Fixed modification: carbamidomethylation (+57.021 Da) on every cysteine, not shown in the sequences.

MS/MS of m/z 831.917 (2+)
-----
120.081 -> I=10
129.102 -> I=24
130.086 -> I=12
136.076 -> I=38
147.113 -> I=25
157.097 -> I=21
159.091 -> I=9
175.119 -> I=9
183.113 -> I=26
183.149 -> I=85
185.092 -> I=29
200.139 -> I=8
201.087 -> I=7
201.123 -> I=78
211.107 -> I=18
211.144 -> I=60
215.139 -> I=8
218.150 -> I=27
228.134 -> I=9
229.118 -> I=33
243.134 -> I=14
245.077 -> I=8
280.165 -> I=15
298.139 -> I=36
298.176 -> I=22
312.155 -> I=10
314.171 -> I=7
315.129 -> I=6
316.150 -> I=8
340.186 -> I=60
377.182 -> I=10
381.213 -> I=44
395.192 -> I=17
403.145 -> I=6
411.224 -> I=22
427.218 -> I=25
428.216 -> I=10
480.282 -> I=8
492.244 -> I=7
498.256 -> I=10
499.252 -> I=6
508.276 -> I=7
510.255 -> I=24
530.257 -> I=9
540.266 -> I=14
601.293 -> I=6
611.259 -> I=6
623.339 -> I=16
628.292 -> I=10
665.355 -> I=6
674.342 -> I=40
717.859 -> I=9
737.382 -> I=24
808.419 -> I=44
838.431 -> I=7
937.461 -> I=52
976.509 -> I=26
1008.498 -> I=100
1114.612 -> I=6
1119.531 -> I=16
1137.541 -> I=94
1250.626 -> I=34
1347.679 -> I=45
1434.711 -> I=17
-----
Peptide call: EVSPLEAEANLEYAK (99%)
Mods: none
Bonds covered: 13 of 14
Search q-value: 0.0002
Source protein: Outer membrane efflux protein (Cthe_1764, A3DGA6)
Residues: 87-101
Taxon: Acetivibrio thermocellus
Stretches of unproven order: E1-V2
Labelled peaks:
-----
120.081 -> I=10 (n/a)
129.102 -> I=24 (y1-H2O+)
130.086 -> I=12 (y1-NH3+)
136.076 -> I=38 (imm(Y))
147.113 -> I=25 (y1+)
157.097 -> I=21 (SP-CO internal)
159.091 -> I=9 (n/a)
175.119 -> I=9 (n/a)
183.113 -> I=26 (n/a)
183.149 -> I=85 (PL-CO internal)
185.092 -> I=29 (SP internal)
200.139 -> I=8 (y2-H2O+)
201.087 -> I=7 (EA internal)
201.123 -> I=78 (a2+)
211.107 -> I=18 (b2-H2O+)
211.144 -> I=60 (PL internal)
215.139 -> I=8 (LE-CO internal)
218.150 -> I=27 (y2+)
228.134 -> I=9 (NL internal)
229.118 -> I=33 (b2+)
243.134 -> I=14 (LE internal)
245.077 -> I=8 (n/a)
280.165 -> I=15 (SPL-H2O internal)
298.139 -> I=36 (b3-H2O+)
298.176 -> I=22 (SPL internal)
312.155 -> I=10 (n/a)
314.171 -> I=7 (LEA internal)
315.129 -> I=6 (EAN internal)
316.150 -> I=8 (b3+)
340.186 -> I=60 (PLE internal)
377.182 -> I=10 (n/a)
381.213 -> I=44 (y3+)
395.192 -> I=17 (b4-H2O+)
403.145 -> I=6 (n/a)
411.224 -> I=22 (PLEA internal)
427.218 -> I=25 (SPLE internal)
428.216 -> I=10 (EANL internal)
480.282 -> I=8 (n/a)
492.244 -> I=7 (y4-H2O+)
498.256 -> I=10 (n/a)
499.252 -> I=6 (n/a)
508.276 -> I=7 (b5-H2O+)
510.255 -> I=24 (y4+)
530.257 -> I=9 (n/a)
540.266 -> I=14 (PLEAE internal)
601.293 -> I=6 (n/a)
611.259 -> I=6 (n/a)
623.339 -> I=16 (y5+)
628.292 -> I=10 (n/a)
665.355 -> I=6 (n/a)
674.342 -> I=40 (y12++)
717.859 -> I=9 (y13++)
737.382 -> I=24 (y6+)
808.419 -> I=44 (y7+)
838.431 -> I=7 (n/a)
937.461 -> I=52 (y8+)
976.509 -> I=26 (n/a)
1008.498 -> I=100 (y9+)
1114.612 -> I=6 (n/a)
1119.531 -> I=16 (y10-H2O+)
1137.541 -> I=94 (y10+)
1250.626 -> I=34 (y11+)
1347.679 -> I=45 (y12+)
1434.711 -> I=17 (y13+)
-----

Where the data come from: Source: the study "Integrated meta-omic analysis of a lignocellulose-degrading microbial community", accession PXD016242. The sample: organism: SEM1b microbial consortium (Ruminiclostridium thermocellum, Coprothermobacter proteolyticus, Methanothermobacter thermautotrophicus and others); material: cells from culture; medium: spruce cellulose medium; time: 13 h. The digest was prepared with trypsin. MS2 spectra: HCD, acquired on Q Exactive.